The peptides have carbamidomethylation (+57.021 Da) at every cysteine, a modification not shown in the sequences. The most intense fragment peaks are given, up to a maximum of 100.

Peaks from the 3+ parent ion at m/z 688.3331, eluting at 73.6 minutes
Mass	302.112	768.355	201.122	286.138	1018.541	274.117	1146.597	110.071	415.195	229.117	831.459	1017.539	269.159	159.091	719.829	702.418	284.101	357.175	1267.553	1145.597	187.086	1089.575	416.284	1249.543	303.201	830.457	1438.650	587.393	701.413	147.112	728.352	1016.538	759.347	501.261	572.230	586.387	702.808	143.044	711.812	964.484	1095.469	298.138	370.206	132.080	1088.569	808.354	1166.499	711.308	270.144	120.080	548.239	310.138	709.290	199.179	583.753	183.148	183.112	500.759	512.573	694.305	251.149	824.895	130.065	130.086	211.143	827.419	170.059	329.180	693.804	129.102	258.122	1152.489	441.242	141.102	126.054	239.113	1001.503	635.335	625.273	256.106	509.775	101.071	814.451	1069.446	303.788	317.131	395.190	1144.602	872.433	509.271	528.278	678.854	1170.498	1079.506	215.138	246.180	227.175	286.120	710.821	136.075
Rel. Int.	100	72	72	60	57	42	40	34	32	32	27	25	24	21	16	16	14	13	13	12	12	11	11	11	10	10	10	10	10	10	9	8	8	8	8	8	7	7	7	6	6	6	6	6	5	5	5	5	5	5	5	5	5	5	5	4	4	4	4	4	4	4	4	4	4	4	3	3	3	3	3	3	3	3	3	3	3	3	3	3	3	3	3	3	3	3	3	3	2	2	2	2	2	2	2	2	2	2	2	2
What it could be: {"DWIIPPDFDHVSAEATHL": "high, 99%"}
Error: -1.0 ppm; Cleavages seen: 11 of 17; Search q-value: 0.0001; Protein: Reticulocalbin-3 (LOC116296008, A0A6P8HWS6); Specificity: one end was not made by the enzyme; Stretches of unproven order: D1-W2, P6-F8, S12-E14, H17-L18
Ion assignments:
mz,ion
269.159,y2
370.206,y3
441.242,y4
728.352,y7
827.419,y8
964.484,y9
1079.506,y10
1438.650,y13
719.829,y13++
768.355,y14++
824.895,y15++
302.112,b2
415.195,b3
528.278,b4
251.149,y2-H2O
710.821,y13-H2O++
759.347,y14-H2O++
872.433,y16-H2O++
284.101,b2-H2O
274.117,a2
310.138,PPD internal
572.230,PPDFD internal
709.290,PPDFDH internal
711.308,PDFDHV internal
110.071,immonium H
120.080,immonium F
159.091,immonium W

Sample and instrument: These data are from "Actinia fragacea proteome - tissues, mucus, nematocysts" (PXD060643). Species: Actinia fragacea. Conditions of this sample: extract: SDT buffer protein extract, trypsin digest. Protease for the digest: trypsin. For these measurements the instrument was Q Exactive HF and fragmentation was done by HCD.